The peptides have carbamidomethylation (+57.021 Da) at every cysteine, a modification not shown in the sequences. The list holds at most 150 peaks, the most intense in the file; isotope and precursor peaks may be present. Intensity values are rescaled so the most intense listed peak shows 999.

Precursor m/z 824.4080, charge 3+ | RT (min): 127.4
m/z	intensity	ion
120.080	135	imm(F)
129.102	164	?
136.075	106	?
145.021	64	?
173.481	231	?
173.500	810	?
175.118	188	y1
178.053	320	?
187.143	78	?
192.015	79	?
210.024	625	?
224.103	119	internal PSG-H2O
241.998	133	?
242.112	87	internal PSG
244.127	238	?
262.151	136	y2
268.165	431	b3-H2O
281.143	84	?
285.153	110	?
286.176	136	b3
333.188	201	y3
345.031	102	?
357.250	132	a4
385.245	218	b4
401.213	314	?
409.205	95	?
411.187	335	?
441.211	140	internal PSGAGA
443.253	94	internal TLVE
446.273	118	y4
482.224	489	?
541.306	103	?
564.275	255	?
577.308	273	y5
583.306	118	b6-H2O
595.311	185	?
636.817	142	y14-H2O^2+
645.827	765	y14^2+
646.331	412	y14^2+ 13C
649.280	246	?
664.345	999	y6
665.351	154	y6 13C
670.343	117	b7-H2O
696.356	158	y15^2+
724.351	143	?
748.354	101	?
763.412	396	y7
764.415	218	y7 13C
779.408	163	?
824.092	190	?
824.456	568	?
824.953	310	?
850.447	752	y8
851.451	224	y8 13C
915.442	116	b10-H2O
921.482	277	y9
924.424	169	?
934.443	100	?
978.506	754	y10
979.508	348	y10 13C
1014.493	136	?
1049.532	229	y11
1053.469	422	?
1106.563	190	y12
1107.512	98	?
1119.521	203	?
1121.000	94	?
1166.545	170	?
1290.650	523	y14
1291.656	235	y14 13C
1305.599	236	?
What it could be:
* ATLVESSTSGFTPSGAGASVSMIASR, 99%
PTMs: none
Molecular formula: C103H171N29O39S
Calculated monoisotopic mass: 2470.2010 Da
Explained intensity: 54%
Bonds covered: 16 of 25
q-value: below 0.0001
Source protein: Nuclear autoantigenic sperm protein (Nasp, Q99MD9)
Residues: 658-683
Measured neutral mass: 2470.202 Da
Stretches of unproven order: A1-L3, E5-F11, P13-S14

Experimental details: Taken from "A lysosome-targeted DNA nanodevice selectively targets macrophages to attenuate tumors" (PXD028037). organism=Mus musculus. Enzyme used for proteolysis: trypsin. Instrument and fragmentation method: Orbitrap Fusion Lumos, HCD.